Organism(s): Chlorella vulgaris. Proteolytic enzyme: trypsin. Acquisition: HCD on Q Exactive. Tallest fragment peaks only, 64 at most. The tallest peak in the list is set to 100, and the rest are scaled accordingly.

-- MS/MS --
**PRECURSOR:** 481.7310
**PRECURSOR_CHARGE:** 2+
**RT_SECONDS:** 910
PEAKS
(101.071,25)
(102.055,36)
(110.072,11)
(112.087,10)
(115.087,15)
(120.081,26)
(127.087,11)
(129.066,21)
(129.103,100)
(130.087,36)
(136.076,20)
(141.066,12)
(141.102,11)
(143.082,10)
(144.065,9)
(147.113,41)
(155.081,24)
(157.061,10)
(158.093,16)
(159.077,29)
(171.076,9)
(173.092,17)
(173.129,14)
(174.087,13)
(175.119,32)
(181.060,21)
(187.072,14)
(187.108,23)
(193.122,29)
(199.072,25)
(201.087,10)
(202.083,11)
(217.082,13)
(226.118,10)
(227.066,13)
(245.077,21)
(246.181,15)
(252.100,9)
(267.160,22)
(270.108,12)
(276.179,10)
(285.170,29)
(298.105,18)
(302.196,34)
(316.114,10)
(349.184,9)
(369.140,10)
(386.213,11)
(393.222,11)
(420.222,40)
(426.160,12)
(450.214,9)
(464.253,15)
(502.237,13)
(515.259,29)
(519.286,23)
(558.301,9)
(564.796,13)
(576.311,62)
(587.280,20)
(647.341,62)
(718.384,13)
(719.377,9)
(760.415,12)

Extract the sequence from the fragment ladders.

Converting the precursor at m/z 481.7310 (2+) to neutral mass gives 961.447 Da.

Starting from water plus a proton (19.018), the y series reads from the C-terminus:
y1 175.119: +156.101 = R
y3 349.184: +174.065 = a mass that would fit S + S
y4 420.222: +71.038 = A
y5 519.286: +99.064 = V
y6 576.311: +57.025 = G
y7 647.341: +71.030 = A
y8 718.384: +71.043 = A
Whole peptide (MH+) minus the last y ion: 244.07 = a gap that may be D + E, or M(+15.99) + P (this step gives no order)

b ions, from the N-terminus, starting at a proton (1.007):
b2 245.077: +244.070 = a gap that may be D + E, or M(+15.99) + P (this step gives no order)
b3 316.114: +71.037 = A

Reading, N- to C-terminus: <244.070>AAGVA<174.065>R (unresolved stretches are given as masses).

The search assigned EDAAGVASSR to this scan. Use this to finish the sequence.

244.070 = ED (calculated 244.070)
174.065 = SS (calculated 174.064)
The whole peptide comes to 961.446 Da, against 961.447 measured.

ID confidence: very strong
Fragment ions: a1 at 102.055, Imm-R-17 at 112.087, y1-17 at 158.093, y1 at 175.119, a2 at 217.082, b2-18 at 227.066, b2 at 245.077, b3-18 at 298.105, b3 at 316.114, y3 at 349.184, b4-18 at 369.140, y4 at 420.222, b5-18 at 426.160, y5 at 519.286, y6-18 at 558.301, y6 at 576.311, y7 at 647.341, y8 at 718.384